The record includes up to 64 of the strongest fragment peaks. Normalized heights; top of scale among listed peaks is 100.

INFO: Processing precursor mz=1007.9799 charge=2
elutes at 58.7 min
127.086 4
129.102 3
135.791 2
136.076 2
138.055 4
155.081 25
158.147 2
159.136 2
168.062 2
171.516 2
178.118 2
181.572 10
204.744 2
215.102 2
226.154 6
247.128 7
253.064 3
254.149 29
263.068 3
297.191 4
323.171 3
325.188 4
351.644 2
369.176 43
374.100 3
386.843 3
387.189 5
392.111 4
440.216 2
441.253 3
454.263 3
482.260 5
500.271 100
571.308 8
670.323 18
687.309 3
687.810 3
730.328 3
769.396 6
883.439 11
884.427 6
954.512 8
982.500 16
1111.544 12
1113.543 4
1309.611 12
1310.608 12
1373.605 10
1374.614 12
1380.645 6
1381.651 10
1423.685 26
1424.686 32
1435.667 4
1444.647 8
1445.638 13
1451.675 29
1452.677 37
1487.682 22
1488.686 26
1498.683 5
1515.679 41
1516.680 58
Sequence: RGQVGGDVNVEM(+15.99)DAAPGVDL
Match confidence: near certain
Molecular formula: C82H135N25O32S
Calculated mass: 2013.9426 Da
Mass error: +1.3 ppm
Cleavages seen: 10 of 19
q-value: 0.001
Protein: Keratin, type I cytoskeletal 14 (KRT14, P02533)
Residues: 261-280
Organism: Homo sapiens
Order not shown by the fragments: R1-V4, G5-D7, M12-D13, P16-V18, D19-L20
Matched peaks: 247.128 [y2] | 254.149 [PGV internal] | 325.188 [APGV internal] | 369.176 [PGVD internal] | 374.100 [EM(+15.99)D-H2O internal] | 392.111 [EM(+15.99)D internal] | 441.253 [b4] | 482.260 [y5-H2O] | 500.271 [y5] | 571.308 [y6] | 670.323 [b7] | 687.309 [b13++] | 687.810 [b13++ 13C] | 769.396 [b8] | 883.439 [b9] | 954.512 [a10] | 982.500 [b10] | 1111.544 [b11] | 1309.611 [b13-CH4SO] | 1310.608 [b13-CH4SO 13C] | 1373.605 [b13] | 1374.614 [b13 13C] | 1380.645 [b14-CH4SO] | 1381.651 [b14-CH4SO 13C] | 1444.647 [b14] | 1451.675 [b15-CH4SO] | 1452.677 [b15-CH4SO 13C] | 1487.682 [a15] | 1488.686 [a15 13C] | 1515.679 [b15] | 1516.680 [b15 13C]

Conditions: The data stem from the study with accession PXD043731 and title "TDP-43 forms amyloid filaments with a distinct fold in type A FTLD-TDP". Sample species: Homo sapiens. Cleavage enzyme: chymotrypsin. Spectra were acquired by HCD fragmentation; the instrument was Orbitrap Eclipse.